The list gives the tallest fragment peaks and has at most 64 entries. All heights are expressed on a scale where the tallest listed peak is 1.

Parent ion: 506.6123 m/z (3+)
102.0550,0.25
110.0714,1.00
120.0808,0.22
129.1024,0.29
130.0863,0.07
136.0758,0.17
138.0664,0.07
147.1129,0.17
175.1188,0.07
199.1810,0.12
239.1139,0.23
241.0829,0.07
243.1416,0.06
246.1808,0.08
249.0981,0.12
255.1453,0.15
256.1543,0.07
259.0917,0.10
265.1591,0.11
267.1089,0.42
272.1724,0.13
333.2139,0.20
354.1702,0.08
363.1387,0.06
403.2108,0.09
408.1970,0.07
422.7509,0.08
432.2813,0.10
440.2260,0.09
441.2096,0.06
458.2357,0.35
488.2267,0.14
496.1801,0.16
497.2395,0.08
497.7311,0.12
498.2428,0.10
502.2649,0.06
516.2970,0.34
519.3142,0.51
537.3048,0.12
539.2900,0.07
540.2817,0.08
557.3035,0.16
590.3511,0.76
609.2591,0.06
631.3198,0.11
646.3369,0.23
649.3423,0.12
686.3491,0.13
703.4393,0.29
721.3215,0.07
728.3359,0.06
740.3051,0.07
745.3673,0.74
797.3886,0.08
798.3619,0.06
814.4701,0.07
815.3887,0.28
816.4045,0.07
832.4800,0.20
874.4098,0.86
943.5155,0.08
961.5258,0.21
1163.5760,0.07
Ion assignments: 147.1129 [y1 +K], 246.1808 [y2 +V], 333.2139 [y3 +S], 432.2813 [y4 +V], 519.3142 [y5 +S], 590.3511 [y6 +A], 703.4393 [y7 +L], 832.4800 [y8 +E], 961.5258 [y9 +E], 243.1416 [b2 +NK], 458.2357 [b4 +NT], 557.3035 [b5 +V], 686.3491 [b6 +E], 815.3887 [b7 +E], 408.1970 [b7^2], 129.1024 [y1-H2O], 130.0863 [y1-NH3], 814.4701 [y8-H2O], 943.5155 [y9-H2O], 440.2260 [b4-H2O], 441.2096 [b4-NH3], 539.2900 [b5-H2O], 540.2817 [b5-NH3], 797.3886 [b7-H2O], 798.3619 [b7-NH3], 102.0550 [imm(E)]
Best match: NKNTVEELASVSVK
Confidence: 0.99
Modifications: none
Molecular formula: C64H112N18O24
Monoisotopic mass: 1516.8097 Da
Precursor error: +3.5 ppm
Share of listed intensity explained: 41%
Bonds covered: 11 of 13
Protein: Type I phosphodiesterase/nucleotide pyrophosphatase (Celly_2080, F0REC6)
Protein positions: 31-44
Protein's organism: Cellulophaga lytica
Order taken from the database: N1-K2, N3-T4

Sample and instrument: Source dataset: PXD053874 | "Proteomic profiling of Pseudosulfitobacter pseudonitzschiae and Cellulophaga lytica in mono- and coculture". Species in the dataset: Cellulophaga lytica and Pseudosulfitobacter pseudonitzschiae. Sample details: material: cells from agar colonies; medium: RMAR agar (1.2% agar). The protease here was trypsin. Mass spectrometer Orbitrap Exploris 480, fragmentation HCD.